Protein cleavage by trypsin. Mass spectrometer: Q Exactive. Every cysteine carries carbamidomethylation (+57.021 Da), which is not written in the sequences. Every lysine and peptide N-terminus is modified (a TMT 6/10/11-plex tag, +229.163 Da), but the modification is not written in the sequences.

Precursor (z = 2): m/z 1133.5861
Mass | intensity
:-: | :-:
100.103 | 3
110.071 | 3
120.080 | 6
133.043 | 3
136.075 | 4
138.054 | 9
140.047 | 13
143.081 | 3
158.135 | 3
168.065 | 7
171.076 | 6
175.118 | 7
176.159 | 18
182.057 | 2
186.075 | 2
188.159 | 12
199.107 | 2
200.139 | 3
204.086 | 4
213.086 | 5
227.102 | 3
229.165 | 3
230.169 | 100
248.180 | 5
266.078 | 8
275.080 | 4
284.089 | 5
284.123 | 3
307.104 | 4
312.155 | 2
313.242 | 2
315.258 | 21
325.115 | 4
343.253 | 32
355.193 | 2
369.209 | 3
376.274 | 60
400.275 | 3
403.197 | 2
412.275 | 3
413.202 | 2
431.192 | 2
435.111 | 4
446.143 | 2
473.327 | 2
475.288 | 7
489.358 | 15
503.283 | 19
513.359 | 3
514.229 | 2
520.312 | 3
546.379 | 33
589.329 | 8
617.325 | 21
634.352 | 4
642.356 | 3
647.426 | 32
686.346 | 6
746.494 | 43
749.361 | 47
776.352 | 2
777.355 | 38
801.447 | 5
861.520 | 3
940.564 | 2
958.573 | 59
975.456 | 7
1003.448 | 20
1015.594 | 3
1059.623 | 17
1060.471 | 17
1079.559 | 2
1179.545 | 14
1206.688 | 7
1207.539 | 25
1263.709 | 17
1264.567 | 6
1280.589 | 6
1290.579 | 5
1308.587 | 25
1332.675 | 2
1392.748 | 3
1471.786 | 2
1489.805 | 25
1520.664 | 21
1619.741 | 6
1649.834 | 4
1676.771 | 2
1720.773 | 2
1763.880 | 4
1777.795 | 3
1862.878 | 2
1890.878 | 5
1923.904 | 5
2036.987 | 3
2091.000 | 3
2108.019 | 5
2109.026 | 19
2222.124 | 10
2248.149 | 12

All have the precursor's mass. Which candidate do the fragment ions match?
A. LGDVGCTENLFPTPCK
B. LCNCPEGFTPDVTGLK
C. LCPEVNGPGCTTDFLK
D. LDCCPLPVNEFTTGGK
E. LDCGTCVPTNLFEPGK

Answer: B
Match counts for b and y ions: 5 for A, 28 for B, 8 for C, 4 for D and 4 for E.

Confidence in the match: 0.99
Annotated peaks: {"120.080": "Imm-F", "133.043": "Imm-C(cam)", "199.107": "internal TP", "213.086": "internal PD", "227.102": "internal PE", "230.169": "whole tag", "275.080": "internal CN", "284.123": "internal PEG", "312.155": "internal PDV", "315.258": "a1", "343.253": "b1", "376.274": "y1", "403.197": "internal GFTP", "413.202": "internal TPDV", "431.192": "internal PEGF", "435.111": "internal CNC", "475.288": "a2", "489.358": "y2", "503.283": "b2", "546.379": "y3", "589.329": "a3", "617.325": "b3", "647.426": "y4", "746.494": "y5", "749.361": "a4", "777.355": "b4", "861.520": "y6", "940.564": "y7-H2O", "958.573": "y7", "975.456": "a6", "1003.448": "b6", "1059.623": "y8", "1060.471": "b7", "1179.545": "a8", "1206.688": "y9", "1207.539": "b8", "1263.709": "y10", "1280.589": "a9", "1290.579": "b9-H2O", "1308.587": "b9", "1392.748": "y11", "1471.786": "y12-H2O", "1489.805": "y12", "1520.664": "b11", "1619.741": "b12", "1649.834": "y13", "1720.773": "b13", "1763.880": "y14", "1777.795": "b14", "1862.878": "a15", "1890.878": "b15", "1923.904": "y15"}